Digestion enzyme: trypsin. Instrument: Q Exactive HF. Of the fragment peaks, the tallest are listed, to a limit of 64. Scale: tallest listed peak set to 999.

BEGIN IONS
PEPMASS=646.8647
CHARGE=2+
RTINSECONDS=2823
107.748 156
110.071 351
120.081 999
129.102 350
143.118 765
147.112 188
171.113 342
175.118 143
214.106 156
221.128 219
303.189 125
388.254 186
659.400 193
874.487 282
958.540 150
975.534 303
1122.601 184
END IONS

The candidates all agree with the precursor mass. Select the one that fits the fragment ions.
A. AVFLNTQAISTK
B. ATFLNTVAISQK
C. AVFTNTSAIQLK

It's C: AVFTNTSAIQLK. How many b and y ions does each candidate match? 5 for A, 1 for B and 7 for C.

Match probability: 99%
Peak identities:
| m/z | ion |
|---|---|
| 147.11 | y1 |
| 388.25 | y3 |
| 659.40 | y6 |
| 874.49 | y8 |
| 975.53 | y9 |
| 1122.60 | y10 |
| 171.11 | b2 |
| 129.10 | y1-H2O |
| 143.12 | a2 |
| 120.08 | F immonium |